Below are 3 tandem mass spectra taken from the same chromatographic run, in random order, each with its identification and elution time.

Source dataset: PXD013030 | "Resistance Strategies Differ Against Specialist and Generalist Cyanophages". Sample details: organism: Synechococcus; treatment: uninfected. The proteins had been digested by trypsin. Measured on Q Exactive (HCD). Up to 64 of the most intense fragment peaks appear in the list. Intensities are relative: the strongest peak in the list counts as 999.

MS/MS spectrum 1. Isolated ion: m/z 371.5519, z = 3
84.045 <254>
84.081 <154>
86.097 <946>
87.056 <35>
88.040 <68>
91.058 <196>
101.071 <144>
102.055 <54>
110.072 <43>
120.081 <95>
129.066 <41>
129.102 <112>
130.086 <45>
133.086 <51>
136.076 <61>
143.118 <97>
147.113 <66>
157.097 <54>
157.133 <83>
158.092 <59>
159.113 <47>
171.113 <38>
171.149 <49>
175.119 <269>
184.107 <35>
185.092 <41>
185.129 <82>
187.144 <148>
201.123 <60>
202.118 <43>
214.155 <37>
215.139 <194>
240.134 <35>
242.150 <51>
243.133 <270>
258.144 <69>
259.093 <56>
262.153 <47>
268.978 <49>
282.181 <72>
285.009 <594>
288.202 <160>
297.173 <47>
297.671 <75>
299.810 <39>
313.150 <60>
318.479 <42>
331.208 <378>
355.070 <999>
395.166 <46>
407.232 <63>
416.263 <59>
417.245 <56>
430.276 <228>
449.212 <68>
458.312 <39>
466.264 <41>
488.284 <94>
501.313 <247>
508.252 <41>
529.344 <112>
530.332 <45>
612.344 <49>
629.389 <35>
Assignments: 84.045 is Imm-Q-NH3 | 86.097 is Imm-L/I | 101.071 is Imm-Q | 158.092 is y1-NH3 | 175.119 is y1 | 201.123 is b2 | 282.181 is b3-H2O | 313.150 is int(PSQ) | 331.208 is y3 | 407.232 is y8++ | 430.276 is y4 | 466.264 is b5-H2O | 501.313 is y5
Best match: ISVPSQAVGVR
Assignment confidence: near certain, 99%
Eluted at 101.6 min

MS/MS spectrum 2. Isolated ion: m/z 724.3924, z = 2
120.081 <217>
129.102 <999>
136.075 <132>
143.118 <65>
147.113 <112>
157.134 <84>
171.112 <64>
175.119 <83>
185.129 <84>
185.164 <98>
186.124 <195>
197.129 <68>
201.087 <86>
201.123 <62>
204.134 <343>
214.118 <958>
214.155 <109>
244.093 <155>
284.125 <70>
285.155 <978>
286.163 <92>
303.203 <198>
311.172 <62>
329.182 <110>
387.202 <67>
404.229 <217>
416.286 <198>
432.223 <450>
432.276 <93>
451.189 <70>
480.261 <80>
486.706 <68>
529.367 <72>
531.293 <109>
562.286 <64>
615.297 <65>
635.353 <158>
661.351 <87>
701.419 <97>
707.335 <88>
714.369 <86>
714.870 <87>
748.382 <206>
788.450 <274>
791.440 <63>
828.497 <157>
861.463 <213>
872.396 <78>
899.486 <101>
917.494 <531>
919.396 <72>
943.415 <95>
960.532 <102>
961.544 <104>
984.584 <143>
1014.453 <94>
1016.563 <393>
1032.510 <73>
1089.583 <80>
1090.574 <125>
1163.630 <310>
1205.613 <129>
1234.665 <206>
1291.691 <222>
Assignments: 120.081 is Imm-F | 129.102 is a1 | 147.113 is y1 | 186.124 is a2 | 204.134 is y2 | 214.118 is b2 | 285.155 is b3 | 303.203 is y3 | 404.229 is a4 | 416.286 is y4 | 432.223 is b4 | 529.367 is y5 | 531.293 is b5 | 701.419 is y7 | 788.450 is y8 | 899.486 is y9-H2O | 917.494 is y9 | 1016.563 is y10 | 1163.630 is y11 | 1234.665 is y12 | 1291.691 is y13
Best match: [+57.0215]-VGAFVESGDILVGK
Assignment confidence: very likely, 90%
Eluted at 154.6 min

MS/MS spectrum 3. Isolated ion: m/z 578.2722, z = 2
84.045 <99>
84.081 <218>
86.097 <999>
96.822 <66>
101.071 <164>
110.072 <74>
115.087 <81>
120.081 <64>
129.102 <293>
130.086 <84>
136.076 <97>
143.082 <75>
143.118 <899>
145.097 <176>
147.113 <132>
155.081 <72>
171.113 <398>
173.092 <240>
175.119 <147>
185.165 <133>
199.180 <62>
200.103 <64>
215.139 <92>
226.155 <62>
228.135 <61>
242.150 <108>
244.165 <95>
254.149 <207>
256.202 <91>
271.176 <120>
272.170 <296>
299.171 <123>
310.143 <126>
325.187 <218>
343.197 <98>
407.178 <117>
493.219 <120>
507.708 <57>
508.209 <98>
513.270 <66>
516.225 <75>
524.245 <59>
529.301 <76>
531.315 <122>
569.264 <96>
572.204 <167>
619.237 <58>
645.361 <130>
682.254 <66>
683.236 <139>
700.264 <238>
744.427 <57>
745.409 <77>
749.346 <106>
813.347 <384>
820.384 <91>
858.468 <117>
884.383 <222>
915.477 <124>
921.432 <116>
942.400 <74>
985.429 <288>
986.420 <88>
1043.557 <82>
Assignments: 84.045 is Imm-Q-NH3 | 84.081 is Imm-K-NH3 | 86.097 is Imm-L/I | 101.071 is Imm-Q | 129.102 is y1-H2O | 130.086 is y1-NH3 | 143.118 is a2 | 145.097 is int(TA-CO) | 147.113 is y1 | 155.081 is int(TA-H2O) | 171.113 is b2 | 173.092 is int(TA) | 215.139 is int(IT) | 242.150 is int(LQ) | 244.165 is a3 | 254.149 is b3-H2O | 310.143 is y2 | 325.187 is b4-H2O | 343.197 is b4 | 407.178 is y6++ | 493.219 is y8++ | 508.209 is y4-CH4SO | 569.264 is precursor-H2O++ | 572.204 is y4 | 682.254 is y5-H2O | 683.236 is y5-NH3 | 700.264 is y5 | 749.346 is y6-CH4SO | 813.347 is y6 | 820.384 is y7-CH4SO | 884.383 is y7 | 921.432 is y8-CH4SO | 985.429 is y8
Best match: GITALQM[+15.9949]DM[+31.9898]K
Assignment confidence: very likely, 90%
Eluted at 74.4 min